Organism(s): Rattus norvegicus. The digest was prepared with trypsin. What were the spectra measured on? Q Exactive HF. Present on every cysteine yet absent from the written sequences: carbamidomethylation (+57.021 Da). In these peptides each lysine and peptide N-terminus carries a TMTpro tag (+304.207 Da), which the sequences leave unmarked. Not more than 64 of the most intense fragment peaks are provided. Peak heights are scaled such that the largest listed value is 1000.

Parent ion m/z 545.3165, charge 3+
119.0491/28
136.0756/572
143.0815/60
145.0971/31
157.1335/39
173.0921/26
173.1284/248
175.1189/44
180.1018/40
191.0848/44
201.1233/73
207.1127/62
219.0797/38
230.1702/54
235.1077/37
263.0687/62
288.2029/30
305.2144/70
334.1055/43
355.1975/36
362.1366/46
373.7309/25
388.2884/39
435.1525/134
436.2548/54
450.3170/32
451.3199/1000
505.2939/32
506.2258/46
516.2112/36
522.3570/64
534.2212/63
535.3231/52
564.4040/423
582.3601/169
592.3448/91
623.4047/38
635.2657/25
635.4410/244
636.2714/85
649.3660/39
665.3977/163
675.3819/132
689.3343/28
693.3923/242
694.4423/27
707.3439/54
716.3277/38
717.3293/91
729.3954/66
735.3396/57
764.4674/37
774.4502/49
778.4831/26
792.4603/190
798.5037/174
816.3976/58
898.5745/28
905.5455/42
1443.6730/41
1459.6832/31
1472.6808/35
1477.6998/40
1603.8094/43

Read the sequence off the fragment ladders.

The neutral mass of the precursor (m/z 545.3165, 3+) is 1632.928 Da.

y fragments, read from the C-terminus, starting with one water and one proton (19.018):
y1 451.3199: +432.3021 = K(+304.21)
y2 582.3601: +131.0402 = M
y3 729.3954: +147.0353 = M(+15.99)
Subtract the last y ion from the whole peptide (MH+): 904.54 = residues left unassigned

For the b series, read from the N-terminus and start from a proton (1.007):
b1 436.2548: +435.2475 = M with the terminal +304.21
b2 535.3231: +99.0683 = V
b3 592.3448: +57.0217 = G
b4 693.3923: +101.0475 = T
b5 792.4603: +99.0680 = V
b6 905.5455: +113.0852 = L/I
Between the last b ion and the whole peptide (MH+ - H2O): 710.38 = residues left unassigned

The matching sequence is MVGTVIM[Oxidation]MK, which has a calculated mass of 1632.926 Da. The steps do not tell L from I, so the letters chosen there are not shown by the ladders.

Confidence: 99%
Marked peaks:
- 305.2144: whole tag
- 436.2548: b1
- 451.3199: y1
- 535.3231: b2
- 582.3601: y2
- 592.3448: b3
- 665.3977: a4
- 675.3819: b4-H2O
- 693.3923: b4
- 729.3954: y3
- 764.4674: a5
- 774.4502: b5-H2O
- 778.4831: y4-CH4SO
- 792.4603: b5
- 905.5455: b6